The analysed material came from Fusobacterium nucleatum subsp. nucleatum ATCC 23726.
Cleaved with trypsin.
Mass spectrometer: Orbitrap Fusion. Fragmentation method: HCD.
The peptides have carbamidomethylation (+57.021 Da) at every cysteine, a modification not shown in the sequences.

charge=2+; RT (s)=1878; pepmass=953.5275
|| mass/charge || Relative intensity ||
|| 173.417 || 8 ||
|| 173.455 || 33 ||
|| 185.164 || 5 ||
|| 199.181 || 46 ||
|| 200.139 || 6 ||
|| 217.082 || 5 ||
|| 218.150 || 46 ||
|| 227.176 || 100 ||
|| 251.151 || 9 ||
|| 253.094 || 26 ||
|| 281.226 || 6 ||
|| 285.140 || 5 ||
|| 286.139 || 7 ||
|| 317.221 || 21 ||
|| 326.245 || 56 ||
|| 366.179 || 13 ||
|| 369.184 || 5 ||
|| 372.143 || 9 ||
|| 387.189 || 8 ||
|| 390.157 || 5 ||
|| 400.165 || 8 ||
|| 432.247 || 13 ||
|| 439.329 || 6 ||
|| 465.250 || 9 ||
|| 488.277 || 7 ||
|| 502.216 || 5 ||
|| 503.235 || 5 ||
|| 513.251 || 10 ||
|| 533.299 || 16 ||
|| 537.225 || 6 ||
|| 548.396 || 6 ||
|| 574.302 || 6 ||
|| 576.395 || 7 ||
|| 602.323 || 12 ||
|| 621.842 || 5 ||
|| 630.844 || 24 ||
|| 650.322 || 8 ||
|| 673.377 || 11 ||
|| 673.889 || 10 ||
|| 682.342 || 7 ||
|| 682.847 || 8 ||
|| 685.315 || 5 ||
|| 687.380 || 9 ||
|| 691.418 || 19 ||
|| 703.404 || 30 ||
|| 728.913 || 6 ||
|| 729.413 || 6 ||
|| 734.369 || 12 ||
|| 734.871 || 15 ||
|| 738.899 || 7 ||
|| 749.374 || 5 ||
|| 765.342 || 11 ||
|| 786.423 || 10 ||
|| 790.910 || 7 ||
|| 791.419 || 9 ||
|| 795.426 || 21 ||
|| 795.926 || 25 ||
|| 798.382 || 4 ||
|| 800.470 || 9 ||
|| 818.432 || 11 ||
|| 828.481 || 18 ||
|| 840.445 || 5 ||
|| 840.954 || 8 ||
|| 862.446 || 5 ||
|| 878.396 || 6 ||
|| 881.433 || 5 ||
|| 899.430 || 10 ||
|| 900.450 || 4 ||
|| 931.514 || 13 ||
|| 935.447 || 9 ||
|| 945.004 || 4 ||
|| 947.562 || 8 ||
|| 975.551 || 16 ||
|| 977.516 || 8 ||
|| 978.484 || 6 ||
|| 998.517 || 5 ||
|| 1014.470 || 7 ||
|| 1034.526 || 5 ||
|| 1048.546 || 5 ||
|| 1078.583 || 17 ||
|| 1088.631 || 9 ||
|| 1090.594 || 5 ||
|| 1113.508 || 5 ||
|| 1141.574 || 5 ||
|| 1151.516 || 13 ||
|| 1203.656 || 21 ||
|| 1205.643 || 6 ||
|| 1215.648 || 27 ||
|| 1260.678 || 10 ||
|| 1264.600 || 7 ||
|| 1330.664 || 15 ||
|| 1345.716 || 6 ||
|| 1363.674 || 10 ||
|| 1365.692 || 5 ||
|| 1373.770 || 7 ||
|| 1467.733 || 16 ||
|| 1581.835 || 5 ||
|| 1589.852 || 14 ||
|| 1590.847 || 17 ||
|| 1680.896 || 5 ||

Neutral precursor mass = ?
1905.040 Da = 2 × (m/z − 1.00728).

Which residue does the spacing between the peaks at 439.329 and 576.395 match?
Observed difference: 137.066. Matching residue: histidine (H). Residue mass: 137.059.

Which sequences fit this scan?
LIVIHDHFLDGLTDVAK
Estimated probability: 99%

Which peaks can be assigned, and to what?
227.18 (b2+), 326.25 (b3+), 199.18 (a2+), 218.15 (y2+), 703.40 (y7+), 1215.65 (y11+), 253.09 (internal HD), 795.93 (b14++ 13C), 630.84 (b11++), 1203.66 (b10+), 795.43 (b14++), 317.22 (y3+), 691.42 (b6+), 828.48 (b7+), 1078.58 (y10+), 1590.85 (b14+ 13C), 1467.73 (y13+), 533.30 (y5+), 975.55 (b8+), 1330.66 (y12+), 734.87 (y13++ 13C), 1589.85 (b14+), 366.18 (internal IHD), 432.25 (y4+), 931.51 (y9+), 734.37 (y13++), 818.43 (y8+), 786.42 (b14-H2O++), 513.25 (internal DHFL), 1260.68 (b11+), 687.38 (b12++), 1088.63 (b9+), 465.25 (internal VIHD), 251.15 (internal IH), 387.19 (internal DGLT), 400.17 (internal DHF), 840.95 (y15++ 13C), 790.91 (y14++), 1373.77 (b12+), 286.14 (internal LDG), 576.40 (b5+), 488.28 (b8++), 537.23 (internal HDHF), 729.41 (b13-H2O++ 13C), 728.91 (b13-H2O++), 200.14 (y2-H2O+), 548.40 (a5+), 439.33 (b4+), 390.16 (internal HDH), 840.45 (y15++), 217.08 (internal TD), 621.84 (b11-H2O++), 503.24 (internal IHDH), 945.00 (prec-NH3++)

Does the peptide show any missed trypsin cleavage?
Missed cleavages: none.

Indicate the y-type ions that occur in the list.
y2, y3, y4, y5, y7, y8, y9, y10, y11, y12, y13, y14 and y15.

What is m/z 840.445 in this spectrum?
At m/z 840.445 the ion is y15++, which denotes the last 15 residues (VIHDHFLDGLTDVAK), charge 2+.